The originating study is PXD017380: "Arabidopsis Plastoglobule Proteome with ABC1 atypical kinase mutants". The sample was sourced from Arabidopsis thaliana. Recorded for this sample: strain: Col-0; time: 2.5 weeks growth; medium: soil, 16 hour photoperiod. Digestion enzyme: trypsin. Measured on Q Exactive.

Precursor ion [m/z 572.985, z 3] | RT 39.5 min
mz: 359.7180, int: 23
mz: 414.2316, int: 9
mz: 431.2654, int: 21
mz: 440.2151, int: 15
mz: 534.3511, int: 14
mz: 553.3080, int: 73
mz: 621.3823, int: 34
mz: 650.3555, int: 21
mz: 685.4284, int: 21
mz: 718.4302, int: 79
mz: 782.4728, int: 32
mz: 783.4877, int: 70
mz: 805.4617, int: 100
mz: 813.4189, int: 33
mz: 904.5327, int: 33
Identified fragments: 805.4617 = y7+, 718.4302 = y6+, 553.3080 = b5+, 621.3823 = y5+, 904.5327 = y8+, 813.4189 = b7+, 359.7180 = y6++, 650.3555 = b6+, 440.2151 = internal PEVN
Best candidate: LPEVNPYVSPSLFVR - 90%
Elemental formula: C81H125N19O22
Calculated monoisotopic mass: 1715.9247 Da
Matched intensity: 71%
Backbone bonds with an ion: 6 of 14
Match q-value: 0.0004
Measured neutral mass: 1715.933 Da